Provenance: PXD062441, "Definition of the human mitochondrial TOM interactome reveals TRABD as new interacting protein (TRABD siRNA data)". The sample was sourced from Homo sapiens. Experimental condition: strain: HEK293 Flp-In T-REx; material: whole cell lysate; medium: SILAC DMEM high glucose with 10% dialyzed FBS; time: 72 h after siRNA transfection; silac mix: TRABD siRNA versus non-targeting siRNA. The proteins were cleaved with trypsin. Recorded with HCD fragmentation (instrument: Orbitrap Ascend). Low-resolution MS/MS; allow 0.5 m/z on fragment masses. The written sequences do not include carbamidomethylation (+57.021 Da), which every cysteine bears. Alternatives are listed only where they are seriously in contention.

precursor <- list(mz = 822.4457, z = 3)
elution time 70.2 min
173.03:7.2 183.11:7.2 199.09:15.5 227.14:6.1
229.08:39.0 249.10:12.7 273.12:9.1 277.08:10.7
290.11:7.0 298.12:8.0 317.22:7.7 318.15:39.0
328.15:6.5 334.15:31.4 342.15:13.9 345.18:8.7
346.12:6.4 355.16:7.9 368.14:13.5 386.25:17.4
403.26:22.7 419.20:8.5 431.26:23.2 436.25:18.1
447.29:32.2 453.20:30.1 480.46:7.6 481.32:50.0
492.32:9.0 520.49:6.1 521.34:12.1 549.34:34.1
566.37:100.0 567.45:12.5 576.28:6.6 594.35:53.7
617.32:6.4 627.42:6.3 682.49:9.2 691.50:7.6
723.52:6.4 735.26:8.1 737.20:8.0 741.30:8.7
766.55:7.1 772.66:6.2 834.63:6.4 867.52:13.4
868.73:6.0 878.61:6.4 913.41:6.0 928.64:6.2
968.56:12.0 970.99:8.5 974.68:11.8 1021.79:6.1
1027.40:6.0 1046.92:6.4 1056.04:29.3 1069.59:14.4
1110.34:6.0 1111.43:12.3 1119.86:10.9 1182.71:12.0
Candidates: {"LLQYSDALEHLLTTGQGVVLER[+10.0083]": "very likely"}
Modifications: a heavy SILAC label on R22 | Molecular formula: C103[13C]6H179N25[15N]4O35 | Calculated mass: 2464.3201 Da | Mass error: -2.0 ppm | Matched intensity: 16% | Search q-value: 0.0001 | Protein match: NADH dehydrogenase [ubiquinone] 1 alpha subcomplex subunit 10, mitochondrial (NDUFA10, O95299) | Protein's organism: Homo sapiens | Precursor neutral mass: 2464.315 Da | Order not shown by the fragments: S5-L8, E9-L11, G15-Q16, G17-V18, V19-R22
What each peak is:
682.49: y6
867.52: y8
968.56: y9
1069.59: y10
1182.71: y11
521.34: y14(3+)
974.68: y18(2+)
1056.04: y19(2+)
227.14: b2
355.16: b3
970.99: b18(2+)
199.09: a2